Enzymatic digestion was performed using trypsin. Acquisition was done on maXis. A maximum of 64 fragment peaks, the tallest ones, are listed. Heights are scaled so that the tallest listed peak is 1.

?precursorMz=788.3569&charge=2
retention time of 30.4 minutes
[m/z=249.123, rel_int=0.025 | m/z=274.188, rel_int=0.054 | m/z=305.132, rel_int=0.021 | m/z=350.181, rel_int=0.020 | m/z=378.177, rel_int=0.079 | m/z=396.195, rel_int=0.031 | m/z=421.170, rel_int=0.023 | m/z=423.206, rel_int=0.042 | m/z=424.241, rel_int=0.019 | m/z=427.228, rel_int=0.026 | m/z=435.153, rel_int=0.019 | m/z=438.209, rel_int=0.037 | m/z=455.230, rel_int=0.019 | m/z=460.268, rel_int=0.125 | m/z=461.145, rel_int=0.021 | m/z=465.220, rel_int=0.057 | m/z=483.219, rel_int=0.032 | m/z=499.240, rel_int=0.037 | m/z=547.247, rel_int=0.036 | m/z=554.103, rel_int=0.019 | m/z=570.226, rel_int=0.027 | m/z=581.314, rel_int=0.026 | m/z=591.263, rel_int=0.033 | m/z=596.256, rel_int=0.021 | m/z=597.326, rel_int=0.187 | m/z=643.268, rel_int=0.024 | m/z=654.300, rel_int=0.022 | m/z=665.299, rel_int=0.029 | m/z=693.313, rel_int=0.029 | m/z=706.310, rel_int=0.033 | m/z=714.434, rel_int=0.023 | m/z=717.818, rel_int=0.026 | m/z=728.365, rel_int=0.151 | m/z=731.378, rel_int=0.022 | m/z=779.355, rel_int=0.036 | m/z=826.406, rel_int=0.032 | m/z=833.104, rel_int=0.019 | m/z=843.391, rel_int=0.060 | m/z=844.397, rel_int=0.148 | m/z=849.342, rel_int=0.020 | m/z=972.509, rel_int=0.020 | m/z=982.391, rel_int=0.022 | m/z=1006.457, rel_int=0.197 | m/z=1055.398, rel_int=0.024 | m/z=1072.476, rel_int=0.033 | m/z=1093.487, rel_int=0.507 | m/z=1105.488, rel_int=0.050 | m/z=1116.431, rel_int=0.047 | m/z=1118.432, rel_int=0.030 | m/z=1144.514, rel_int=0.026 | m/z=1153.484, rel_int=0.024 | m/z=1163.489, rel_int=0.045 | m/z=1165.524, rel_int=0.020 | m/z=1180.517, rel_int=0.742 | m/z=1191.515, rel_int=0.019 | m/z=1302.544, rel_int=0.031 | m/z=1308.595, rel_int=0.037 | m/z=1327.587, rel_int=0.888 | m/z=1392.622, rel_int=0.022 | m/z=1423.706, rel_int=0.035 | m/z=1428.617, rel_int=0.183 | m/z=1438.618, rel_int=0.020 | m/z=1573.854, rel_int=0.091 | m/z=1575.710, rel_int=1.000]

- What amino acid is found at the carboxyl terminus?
  R = arginine.

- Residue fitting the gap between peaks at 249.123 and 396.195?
  The gap equals 147.072 and corresponds to phenylalanine (F), which has a residue mass of 147.068.

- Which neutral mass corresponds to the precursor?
  That works out to 1574.699 Da: (m/z − 1.00728) × 2.

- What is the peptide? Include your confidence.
  FTFSSYDMHWVR, near certain

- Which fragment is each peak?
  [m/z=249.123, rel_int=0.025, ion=b2 | m/z=274.188, rel_int=0.054, ion=y2 | m/z=305.132, rel_int=0.021, ion=? | m/z=350.181, rel_int=0.020, ion=? | m/z=378.177, rel_int=0.079, ion=b3-H2O | m/z=396.195, rel_int=0.031, ion=b3 | m/z=421.170, rel_int=0.023, ion=? | m/z=423.206, rel_int=0.042, ion=? | m/z=424.241, rel_int=0.019, ion=? | m/z=427.228, rel_int=0.026, ion=? | m/z=435.153, rel_int=0.019, ion=? | m/z=438.209, rel_int=0.037, ion=? | m/z=455.230, rel_int=0.019, ion=a4 | m/z=460.268, rel_int=0.125, ion=y3 | m/z=461.145, rel_int=0.021, ion=? | m/z=465.220, rel_int=0.057, ion=? | m/z=483.219, rel_int=0.032, ion=b4 | m/z=499.240, rel_int=0.037, ion=? | m/z=547.247, rel_int=0.036, ion=y8^2+ | m/z=554.103, rel_int=0.019, ion=? | m/z=570.226, rel_int=0.027, ion=? | m/z=581.314, rel_int=0.026, ion=? | m/z=591.263, rel_int=0.033, ion=? | m/z=596.256, rel_int=0.021, ion=? | m/z=597.326, rel_int=0.187, ion=y4 | m/z=643.268, rel_int=0.024, ion=? | m/z=654.300, rel_int=0.022, ion=? | m/z=665.299, rel_int=0.029, ion=? | m/z=693.313, rel_int=0.029, ion=? | m/z=706.310, rel_int=0.033, ion=y11-NH3^2+ | m/z=714.434, rel_int=0.023, ion=? | m/z=717.818, rel_int=0.026, ion=? | m/z=728.365, rel_int=0.151, ion=y5 | m/z=731.378, rel_int=0.022, ion=? | m/z=779.355, rel_int=0.036, ion=parent-H2O^2+ | m/z=826.406, rel_int=0.032, ion=? | m/z=833.104, rel_int=0.019, ion=? | m/z=843.391, rel_int=0.060, ion=y6 | m/z=844.397, rel_int=0.148, ion=? | m/z=849.342, rel_int=0.020, ion=? | m/z=972.509, rel_int=0.020, ion=? | m/z=982.391, rel_int=0.022, ion=? | m/z=1006.457, rel_int=0.197, ion=y7 | m/z=1055.398, rel_int=0.024, ion=? | m/z=1072.476, rel_int=0.033, ion=? | m/z=1093.487, rel_int=0.507, ion=y8 | m/z=1105.488, rel_int=0.050, ion=? | m/z=1116.431, rel_int=0.047, ion=b9 | m/z=1118.432, rel_int=0.030, ion=? | m/z=1144.514, rel_int=0.026, ion=? | m/z=1153.484, rel_int=0.024, ion=? | m/z=1163.489, rel_int=0.045, ion=y9-NH3 | m/z=1165.524, rel_int=0.020, ion=? | m/z=1180.517, rel_int=0.742, ion=y9 | m/z=1191.515, rel_int=0.019, ion=? | m/z=1302.544, rel_int=0.031, ion=? | m/z=1308.595, rel_int=0.037, ion=? | m/z=1327.587, rel_int=0.888, ion=y10 | m/z=1392.622, rel_int=0.022, ion=? | m/z=1423.706, rel_int=0.035, ion=? | m/z=1428.617, rel_int=0.183, ion=y11 | m/z=1438.618, rel_int=0.020, ion=? | m/z=1573.854, rel_int=0.091, ion=? | m/z=1575.710, rel_int=1.000, ion=parent]

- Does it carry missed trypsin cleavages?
  Missed sites: 0.

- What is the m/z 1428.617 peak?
  For m/z 1428.617, the assignment is y11: the last 11 residues (TFSSYDMHWVR), charge 1+.